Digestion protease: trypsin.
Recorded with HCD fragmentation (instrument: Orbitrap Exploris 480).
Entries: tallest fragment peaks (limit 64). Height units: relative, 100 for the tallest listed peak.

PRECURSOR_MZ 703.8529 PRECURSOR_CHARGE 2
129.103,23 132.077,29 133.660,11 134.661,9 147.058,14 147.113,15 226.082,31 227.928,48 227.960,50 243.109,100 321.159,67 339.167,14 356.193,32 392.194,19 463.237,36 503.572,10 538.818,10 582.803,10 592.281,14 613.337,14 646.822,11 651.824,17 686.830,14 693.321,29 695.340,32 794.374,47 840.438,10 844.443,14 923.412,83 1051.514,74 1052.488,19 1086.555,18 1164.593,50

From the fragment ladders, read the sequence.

The precursor is at m/z 703.8529, its charge is 2+, and its neutral mass is 1405.691 Da.

y series | from C-terminus | start H2O + H+ (19.018):
y1 147.113: +128.095 = K
y(n) 321.159: +174.046 = a gap consistent with S + S
y(n) 392.194: +71.035 = A
y(n) 463.237: +71.043 = A
y(n) 592.281: +129.044 = E
y(n) 693.321: +101.040 = T
y(n) 794.374: +101.053 = T
y(n) 923.412: +129.038 = E
y(n) 1051.514: +128.102 = K
y(n) 1164.593: +113.079 = L/I
From the last y ion to the whole peptide (MH+): 242.11 = possibly N + Q (order not shown)

b series from the N-terminal end, starting value H+ (1.007):
b2 243.109: +242.102 = possibly N + Q (order not shown)
b3 356.193: +113.084 = L/I
b5 613.337: +257.144 = possibly E + K, or R + T (order not shown)
b(n) 1086.555: +473.218 = residues not identified by this step
Interval from the last b ion to the full peptide (MH+ less H2O): 302.13 = residues not identified by this step

Combined: [242.102 Da]LKETTEAA[174.046 Da]K. These steps give only the mass of each gap. L is written for L/I.

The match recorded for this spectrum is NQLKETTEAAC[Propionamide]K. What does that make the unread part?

242.102 Da is NQ, whose residues add up to 242.102.
174.046 Da is C[Propionamide], whose residues add up to 174.046.
Peptide mass: 1405.687 Da (calculated).

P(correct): 90%
Assigned peaks: {"129.103": "y1-18", "147.113": "y1", "226.082": "b2-17", "243.109": "b2", "321.159": "y2", "339.167": "b3-17", "356.193": "b3", "392.194": "y3", "463.237": "y4", "582.803": "y10^2", "592.281": "y5", "613.337": "b5", "646.822": "y11^2", "693.321": "y6", "695.340": "prec-17^2", "794.374": "y7", "923.412": "y8", "1051.514": "y9", "1086.555": "b10", "1164.593": "y10"}